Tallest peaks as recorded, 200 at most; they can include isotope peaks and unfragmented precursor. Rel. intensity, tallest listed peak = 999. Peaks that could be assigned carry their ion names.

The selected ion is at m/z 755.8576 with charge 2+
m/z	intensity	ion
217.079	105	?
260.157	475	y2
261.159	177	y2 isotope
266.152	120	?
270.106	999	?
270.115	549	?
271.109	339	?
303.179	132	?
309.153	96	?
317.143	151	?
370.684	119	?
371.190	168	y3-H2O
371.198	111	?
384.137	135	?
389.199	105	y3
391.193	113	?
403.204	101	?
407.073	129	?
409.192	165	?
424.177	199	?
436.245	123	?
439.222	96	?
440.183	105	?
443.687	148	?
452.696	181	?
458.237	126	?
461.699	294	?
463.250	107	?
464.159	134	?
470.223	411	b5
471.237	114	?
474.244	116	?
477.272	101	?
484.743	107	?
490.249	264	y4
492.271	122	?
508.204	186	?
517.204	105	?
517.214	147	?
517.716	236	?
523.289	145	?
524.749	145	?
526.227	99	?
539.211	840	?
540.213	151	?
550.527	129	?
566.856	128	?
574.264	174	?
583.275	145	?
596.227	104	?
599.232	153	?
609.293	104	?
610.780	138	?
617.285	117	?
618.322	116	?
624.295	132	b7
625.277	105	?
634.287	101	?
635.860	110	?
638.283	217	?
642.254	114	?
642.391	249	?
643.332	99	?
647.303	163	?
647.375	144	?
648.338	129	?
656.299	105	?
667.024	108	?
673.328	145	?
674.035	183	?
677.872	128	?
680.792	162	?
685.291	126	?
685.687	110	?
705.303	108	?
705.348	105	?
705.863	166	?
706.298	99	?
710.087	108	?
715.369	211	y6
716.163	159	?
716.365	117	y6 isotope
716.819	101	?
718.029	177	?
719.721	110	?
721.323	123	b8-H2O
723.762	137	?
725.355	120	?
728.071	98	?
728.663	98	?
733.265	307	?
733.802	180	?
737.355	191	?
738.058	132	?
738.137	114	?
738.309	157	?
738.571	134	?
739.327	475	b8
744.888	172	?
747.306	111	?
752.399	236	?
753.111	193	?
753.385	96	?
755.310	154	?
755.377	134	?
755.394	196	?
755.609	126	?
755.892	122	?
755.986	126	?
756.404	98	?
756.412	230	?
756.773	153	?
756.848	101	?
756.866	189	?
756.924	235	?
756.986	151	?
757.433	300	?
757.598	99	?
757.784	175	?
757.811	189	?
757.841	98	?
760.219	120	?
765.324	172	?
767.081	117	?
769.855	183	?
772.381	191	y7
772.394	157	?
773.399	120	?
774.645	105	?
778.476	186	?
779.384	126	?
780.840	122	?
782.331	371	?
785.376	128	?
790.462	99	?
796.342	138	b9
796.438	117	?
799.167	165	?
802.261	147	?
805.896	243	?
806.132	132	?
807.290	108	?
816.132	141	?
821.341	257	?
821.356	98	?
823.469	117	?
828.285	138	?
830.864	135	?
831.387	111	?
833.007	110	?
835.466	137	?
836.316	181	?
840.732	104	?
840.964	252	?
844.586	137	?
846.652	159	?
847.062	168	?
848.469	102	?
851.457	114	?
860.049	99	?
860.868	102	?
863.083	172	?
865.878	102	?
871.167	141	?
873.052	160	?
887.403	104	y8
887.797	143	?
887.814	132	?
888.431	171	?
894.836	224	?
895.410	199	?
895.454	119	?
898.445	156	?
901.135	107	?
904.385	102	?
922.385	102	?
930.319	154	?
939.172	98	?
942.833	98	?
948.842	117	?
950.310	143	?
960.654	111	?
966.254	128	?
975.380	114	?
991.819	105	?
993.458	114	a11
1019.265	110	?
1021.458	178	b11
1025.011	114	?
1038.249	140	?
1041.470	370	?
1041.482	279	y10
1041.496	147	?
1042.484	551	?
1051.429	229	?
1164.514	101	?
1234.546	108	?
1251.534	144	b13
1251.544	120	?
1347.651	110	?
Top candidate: SLPGDPGDGPQTELQ (confidence 0.90)
Chemical formula: C63H99N17O26
Calculated monoisotopic mass: 1509.6947 Da
Matched intensity: 12%
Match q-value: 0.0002
Protein match: Ataxin-7-like protein 3B (Atxn7l3b, Q3UD01)
Observed mass: 1509.701 Da

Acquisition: Source organism: Mus musculus. Sample details: material: kidney; extract: endogenous peptide extract. The samples were not digested with a protease. MS instrument: timsTOF HT.